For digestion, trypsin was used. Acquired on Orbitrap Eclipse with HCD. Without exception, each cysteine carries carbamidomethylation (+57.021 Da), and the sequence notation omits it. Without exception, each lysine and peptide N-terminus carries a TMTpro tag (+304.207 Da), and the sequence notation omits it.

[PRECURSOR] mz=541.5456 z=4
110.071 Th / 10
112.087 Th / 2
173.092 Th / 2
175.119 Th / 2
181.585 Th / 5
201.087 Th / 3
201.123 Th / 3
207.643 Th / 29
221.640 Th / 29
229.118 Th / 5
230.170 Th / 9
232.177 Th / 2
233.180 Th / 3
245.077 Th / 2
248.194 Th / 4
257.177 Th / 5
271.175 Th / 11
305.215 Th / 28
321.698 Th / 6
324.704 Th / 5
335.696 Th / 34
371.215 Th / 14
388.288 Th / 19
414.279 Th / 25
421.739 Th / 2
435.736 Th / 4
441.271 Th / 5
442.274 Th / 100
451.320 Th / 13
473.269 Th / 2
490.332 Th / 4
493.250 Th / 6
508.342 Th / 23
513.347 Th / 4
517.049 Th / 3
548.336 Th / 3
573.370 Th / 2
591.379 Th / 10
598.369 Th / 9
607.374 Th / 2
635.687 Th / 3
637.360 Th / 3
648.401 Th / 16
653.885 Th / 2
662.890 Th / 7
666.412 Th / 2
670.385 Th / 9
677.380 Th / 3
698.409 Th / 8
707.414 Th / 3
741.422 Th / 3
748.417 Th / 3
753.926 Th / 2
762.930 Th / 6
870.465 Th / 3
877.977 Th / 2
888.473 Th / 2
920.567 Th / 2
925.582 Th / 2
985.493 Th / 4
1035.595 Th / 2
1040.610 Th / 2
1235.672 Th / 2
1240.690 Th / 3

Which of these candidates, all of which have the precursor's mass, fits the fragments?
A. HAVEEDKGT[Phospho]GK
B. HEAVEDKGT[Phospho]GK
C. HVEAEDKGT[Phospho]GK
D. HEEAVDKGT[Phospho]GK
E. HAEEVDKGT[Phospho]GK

Best fit: C
How many b and y ions does each candidate match? 11 for A, 11 for B, 14 for C, 9 for D and 9 for E.

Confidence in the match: 0.99
Interpreted peaks:
ion	m/z
b1+	442.274
b3++	335.696
b1++	221.640
cleaved tag	305.215
a1+	414.279
y2+	508.342
y4-H3PO4+	648.401
b4++	371.215
y1+	451.320
b2++	271.175
y3-H3PO4+	591.379
imm. H	110.071
b3+	670.385
y6-H3PO4++	598.369
y8-H3PO4++	698.409
y7-H3PO4++	662.890
b6++	493.250
y9-H3PO4++	762.930
internal VE	229.118
y4-H3PO4++	324.704
b5++	435.736
y2-H2O+	490.332
a2+	513.347
b6+	985.493
b5+	870.465
internal DK	548.336
b4+	741.422
internal EA	201.087
precursor-H3PO4++++	517.049
internal VE-CO	201.123
internal AEDK	748.417
internal EDK	677.380
b7+++	473.269
internal EA-CO	173.092
internal ED	245.077